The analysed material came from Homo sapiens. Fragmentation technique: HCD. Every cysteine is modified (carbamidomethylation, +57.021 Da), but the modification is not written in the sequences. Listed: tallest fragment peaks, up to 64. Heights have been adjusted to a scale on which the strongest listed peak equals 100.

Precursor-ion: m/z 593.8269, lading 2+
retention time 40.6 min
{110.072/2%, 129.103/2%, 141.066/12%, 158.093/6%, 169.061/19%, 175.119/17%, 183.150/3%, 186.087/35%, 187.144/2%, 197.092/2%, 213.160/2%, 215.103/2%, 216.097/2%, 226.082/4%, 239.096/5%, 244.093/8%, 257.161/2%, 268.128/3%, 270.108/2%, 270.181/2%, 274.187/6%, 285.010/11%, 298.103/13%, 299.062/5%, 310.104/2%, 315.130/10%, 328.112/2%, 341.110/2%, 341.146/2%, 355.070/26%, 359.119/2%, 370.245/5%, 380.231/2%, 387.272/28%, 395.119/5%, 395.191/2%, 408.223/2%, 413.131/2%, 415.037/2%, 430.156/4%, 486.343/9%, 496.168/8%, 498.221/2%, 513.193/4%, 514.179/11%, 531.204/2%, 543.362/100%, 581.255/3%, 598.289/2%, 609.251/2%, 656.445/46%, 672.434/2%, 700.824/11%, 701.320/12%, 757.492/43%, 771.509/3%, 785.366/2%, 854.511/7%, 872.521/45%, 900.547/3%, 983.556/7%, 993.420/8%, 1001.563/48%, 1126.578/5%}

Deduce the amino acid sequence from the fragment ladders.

Precursor m/z 593.8269, charge 2+, neutral mass 1185.639 Da.

y fragments, read from the C-terminus, starting with one water and one proton (19.018):
y1 175.119: +156.101 = R
y2 274.187: +99.068 = V
y3 387.272: +113.085 = L/I
y4 486.343: +99.071 = V
y5 543.362: +57.019 = G
y6 656.445: +113.083 = L/I
y7 757.492: +101.047 = T
y8 872.521: +115.029 = D
y9 1001.563: +129.042 = E
End of the y ladder to MH+: 185.08 = possibly A + N, or G + Q (order not shown)

The b ladder begins at 1.007 (a proton) and is read from the N-terminus:
b2 186.087: +185.080 = possibly A + N, or G + Q (order not shown)
b3 315.130: +129.043 = E
b4 430.156: +115.026 = D
b5 531.204: +101.048 = T

From these steps alone: [gap 185.080]EDTLGVLVR. Leu and Ile weigh the same, so both are written L.

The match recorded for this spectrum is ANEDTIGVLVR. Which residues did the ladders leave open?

The gap of 185.080 is AN, calculated 185.080.
Its calculated mass is 1185.635 Da, and the precursor gives 1185.639.

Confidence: 99%
Peak annotations: y5 = 543.36, y9 = 1001.56, y6 = 656.45, y8 = 872.52, y7 = 757.49, b2 = 186.09, y3 = 387.27, b2-NH3 = 169.06, y1 = 175.12, b3-NH3 = 298.10, b5-NH3 = 514.18, b3 = 315.13, y4 = 486.34, int(NE) = 244.09, y9-H2O = 983.56, y8-H2O = 854.51, y2 = 274.19, a2 = 158.09, y3-NH3 = 370.25, b4 = 430.16, b5-H2O = 513.19, int(NE-H2O) = 226.08, y2-NH3 = 257.16, int(NED) = 359.12, b5 = 531.20, int(IGV) = 270.18, b4-NH3 = 413.13, int(VL) = 213.16, int(NE-CO) = 216.10, int(NED-H2O) = 341.11